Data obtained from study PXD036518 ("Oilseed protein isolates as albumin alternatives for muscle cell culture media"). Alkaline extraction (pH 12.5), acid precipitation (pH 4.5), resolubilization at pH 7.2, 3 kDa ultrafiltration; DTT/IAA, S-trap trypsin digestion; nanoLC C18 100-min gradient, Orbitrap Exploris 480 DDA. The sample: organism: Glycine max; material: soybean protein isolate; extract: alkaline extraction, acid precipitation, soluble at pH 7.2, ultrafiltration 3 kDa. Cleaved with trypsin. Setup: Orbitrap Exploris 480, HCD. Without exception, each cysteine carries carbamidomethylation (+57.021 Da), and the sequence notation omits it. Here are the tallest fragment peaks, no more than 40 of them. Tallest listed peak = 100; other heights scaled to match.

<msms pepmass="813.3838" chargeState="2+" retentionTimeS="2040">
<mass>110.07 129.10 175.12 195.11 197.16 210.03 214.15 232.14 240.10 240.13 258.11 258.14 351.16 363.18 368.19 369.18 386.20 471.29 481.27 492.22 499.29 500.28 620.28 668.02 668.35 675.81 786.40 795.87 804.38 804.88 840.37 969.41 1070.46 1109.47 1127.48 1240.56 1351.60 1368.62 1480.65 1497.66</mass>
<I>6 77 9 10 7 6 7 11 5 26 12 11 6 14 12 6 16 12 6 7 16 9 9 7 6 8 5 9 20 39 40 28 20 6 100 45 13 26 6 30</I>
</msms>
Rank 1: KEQLGTEGYQEMGR (confidence 70%); KEQIGTEGYQEMGR (confidence 30%)
The sequence fits with Ile and with Leu.
Matched peaks (top candidate):
175.12: y1 +R
232.14: y2 +G
363.18: y3 +M
492.22: y4 +E
620.28: y5 +Q
840.37: y7 +GY
969.41: y8 +E
1070.46: y9 +T
1127.48: y10 +G
1240.56: y11 +L
1368.62: y12 +Q
1497.66: y13 +E
258.14: b2 +KE
386.20: b3 +Q
499.29: b4 +L
786.40: b7 +GTE
1109.47: y10-H2O
1351.60: y12-NH3
675.81: y12-H2O++
240.13: b2-H2O
368.19: b3-H2O
369.18: b3-NH3
481.27: b4-H2O
471.29: a4
804.38: precursor-H2O++
804.88: precursor-NH3++
240.10: int EQ-H2O
258.11: int EQ